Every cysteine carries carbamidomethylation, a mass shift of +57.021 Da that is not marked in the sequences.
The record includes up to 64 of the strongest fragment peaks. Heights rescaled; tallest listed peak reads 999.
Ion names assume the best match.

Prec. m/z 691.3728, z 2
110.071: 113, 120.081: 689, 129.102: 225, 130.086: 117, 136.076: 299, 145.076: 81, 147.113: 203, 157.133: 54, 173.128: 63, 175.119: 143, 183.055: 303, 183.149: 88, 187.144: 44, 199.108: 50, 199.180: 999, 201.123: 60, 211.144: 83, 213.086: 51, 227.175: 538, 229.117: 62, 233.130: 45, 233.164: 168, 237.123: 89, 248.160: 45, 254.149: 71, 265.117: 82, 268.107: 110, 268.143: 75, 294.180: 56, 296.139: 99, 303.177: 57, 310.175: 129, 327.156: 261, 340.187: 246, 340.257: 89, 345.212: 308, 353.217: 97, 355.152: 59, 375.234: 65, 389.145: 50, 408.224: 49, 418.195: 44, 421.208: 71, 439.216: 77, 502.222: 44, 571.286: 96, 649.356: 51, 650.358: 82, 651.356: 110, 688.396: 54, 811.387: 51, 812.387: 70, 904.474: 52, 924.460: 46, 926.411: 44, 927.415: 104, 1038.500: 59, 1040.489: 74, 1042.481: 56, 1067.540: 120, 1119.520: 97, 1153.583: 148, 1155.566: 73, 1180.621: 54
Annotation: y1 +K 147.113 | y2 +F 294.180 | y3 +N 408.224 | y4 +Y 571.286 | y8 1042.481 | y9 +L 1155.566 | b2 +LI 227.175 | b3 +L 340.257 | y1-H2O 129.102 | y1-NH3 130.086 | a2 199.180 | Imm-F 120.081 | Imm-Y 136.076
Call: LILDENIYNFK, almost certain, 99%
Elemental formula: C65H100N14O19; Error: +1.5 ppm; Explained intensity: 43%; Bonds covered: 6 of 10; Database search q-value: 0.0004; Neutral mass: 1380.731 Da; Order not shown by the fragments: D4-I7

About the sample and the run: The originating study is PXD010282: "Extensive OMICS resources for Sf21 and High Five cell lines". Species in the dataset: Spodoptera frugiperda and Trichoplusia ni. Protein cleavage by trypsin. Charge deconvolution was applied to those fragments whose charge was readable.